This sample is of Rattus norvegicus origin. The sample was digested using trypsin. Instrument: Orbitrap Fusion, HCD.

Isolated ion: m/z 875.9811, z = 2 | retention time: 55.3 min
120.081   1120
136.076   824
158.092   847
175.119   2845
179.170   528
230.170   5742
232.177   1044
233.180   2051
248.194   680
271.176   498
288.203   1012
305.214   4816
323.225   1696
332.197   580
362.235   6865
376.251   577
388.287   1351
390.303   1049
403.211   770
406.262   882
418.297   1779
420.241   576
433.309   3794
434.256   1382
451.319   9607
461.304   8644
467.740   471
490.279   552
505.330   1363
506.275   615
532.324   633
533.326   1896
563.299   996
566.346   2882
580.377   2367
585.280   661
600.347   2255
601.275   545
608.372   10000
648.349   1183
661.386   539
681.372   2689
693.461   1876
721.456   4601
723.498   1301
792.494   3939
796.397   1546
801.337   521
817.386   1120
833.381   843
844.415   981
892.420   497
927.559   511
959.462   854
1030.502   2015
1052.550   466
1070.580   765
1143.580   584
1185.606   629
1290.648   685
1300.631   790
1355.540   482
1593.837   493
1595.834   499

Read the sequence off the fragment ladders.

Precursor m/z 875.9811, charge 2+, neutral mass 1749.948 Da.

y-ion series, C-terminus onward, starting at 19.018 (water plus a proton):
y1 451.319: +432.301 = K(+304.21)
y2 566.346: +115.027 = D
y3 681.372: +115.026 = D
y4 796.397: +115.025 = D
y5 959.462: +163.065 = Y
y6 1030.502: +71.040 = A
y7 1143.580: +113.078 = L/I
y8 1290.648: +147.068 = F
MH+ exceeds the last y ion by 460.31, corresponding to possibly R, or G + V, after taking off the terminal +304.21 (order not shown)

b ladder from the N-terminus, baseline proton = 1.007:
b1 362.235: +361.228 = G with the terminal +304.21
b2 461.304: +99.069 = V
b3 608.372: +147.068 = F
b4 721.456: +113.084 = L/I
b5 792.494: +71.038 = A
b7 1070.580: +278.086 = possibly D + Y, or M + M(+15.99) (order not shown)
b8 1185.606: +115.026 = D
b9 1300.631: +115.025 = D
Whole peptide (MH+, less water) minus the last b ion: 432.31 = K(+304.21)

Matched peptide: [TMTpro]-GVFIAYDDDK[TMTpro]. Calculated mass: 1749.943 Da. The masses do not tell L from I, so that choice is not read from the ladders.

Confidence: firm
Annotated peaks: F immonium at 120.081 | Y immonium at 136.076 | tag ion at 305.214 | internal FIA at 332.197 | b1 at 362.235 | a2 at 433.309 | y1 at 451.319 | b2 at 461.304 | y2 at 566.346 | a3 at 580.377 | b3 at 608.372 | y3 at 681.372 | a4 at 693.461 | b4 at 721.456 | b5 at 792.494 | y4 at 796.397 | y5 at 959.462 | y6 at 1030.502 | b7 at 1070.580 | y7 at 1143.580 | b8 at 1185.606 | y8 at 1290.648 | b9 at 1300.631